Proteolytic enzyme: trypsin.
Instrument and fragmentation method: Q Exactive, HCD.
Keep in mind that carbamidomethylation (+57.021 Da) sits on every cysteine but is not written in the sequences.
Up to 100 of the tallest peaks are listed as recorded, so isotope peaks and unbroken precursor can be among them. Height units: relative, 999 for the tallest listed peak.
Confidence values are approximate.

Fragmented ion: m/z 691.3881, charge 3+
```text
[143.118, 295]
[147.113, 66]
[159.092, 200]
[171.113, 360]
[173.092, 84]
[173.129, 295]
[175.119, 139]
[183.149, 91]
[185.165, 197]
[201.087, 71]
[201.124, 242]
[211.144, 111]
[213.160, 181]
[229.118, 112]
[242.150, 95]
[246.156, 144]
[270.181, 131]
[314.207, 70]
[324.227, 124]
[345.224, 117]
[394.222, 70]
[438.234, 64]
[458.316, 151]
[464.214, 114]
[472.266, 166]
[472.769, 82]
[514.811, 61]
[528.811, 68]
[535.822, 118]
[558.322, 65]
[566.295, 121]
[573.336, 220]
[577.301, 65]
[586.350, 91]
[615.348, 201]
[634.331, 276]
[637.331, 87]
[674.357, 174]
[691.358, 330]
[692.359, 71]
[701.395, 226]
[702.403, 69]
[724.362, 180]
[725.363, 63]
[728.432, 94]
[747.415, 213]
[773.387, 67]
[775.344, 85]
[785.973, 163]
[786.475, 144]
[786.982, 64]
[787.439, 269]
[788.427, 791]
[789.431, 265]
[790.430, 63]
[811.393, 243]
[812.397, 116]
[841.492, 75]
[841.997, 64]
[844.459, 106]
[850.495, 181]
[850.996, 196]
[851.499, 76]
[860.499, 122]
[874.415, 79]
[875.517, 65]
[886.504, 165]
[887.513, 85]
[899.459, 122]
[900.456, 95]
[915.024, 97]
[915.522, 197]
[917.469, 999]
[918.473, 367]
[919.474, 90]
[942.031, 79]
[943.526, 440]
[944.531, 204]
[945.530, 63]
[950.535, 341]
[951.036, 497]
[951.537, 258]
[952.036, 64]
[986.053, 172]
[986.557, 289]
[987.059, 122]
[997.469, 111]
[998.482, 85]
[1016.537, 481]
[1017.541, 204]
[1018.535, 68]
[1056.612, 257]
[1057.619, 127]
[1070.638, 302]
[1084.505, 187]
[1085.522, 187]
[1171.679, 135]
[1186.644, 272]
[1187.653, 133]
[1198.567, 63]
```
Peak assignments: 175.119 = y1, 246.156 = y2, 345.224 = y3, 573.336 = y5, 701.395 = y6, 788.427 = y7, 917.469 = y8, 1016.537 = y9, 1186.644 = y11, 464.214 = b4, 674.357 = b6, 787.439 = b7, 394.222 = b7^2+, 886.504 = b8, 943.526 = b9, 472.266 = b9^2+, 1056.612 = b10, 528.811 = b10^2+, 899.459 = y8-H2O, 270.181 = LVG internal, 324.227 = PIL internal, 472.769 = b9^2+ iso1, 702.403 = y6 iso1, 789.431 = y7 iso1, 790.430 = y7 iso2, 887.513 = b8 iso1, 900.456 = y8-H2O iso1, 918.473 = y8 iso1, 919.474 = y8 iso2, 944.531 = b9 iso1, 945.530 = b9 iso2, 1017.541 = y9 iso1, 1057.619 = b10 iso1, 1187.653 = y11 iso1
First choice: YGKDPILVGIVESQDLVAR
Confidence: 0.99
Formula: C93H154N24O29
Precursor error: +5.4 ppm
Stretches of unproven order: Y1-D4, P5-I6, D15-L16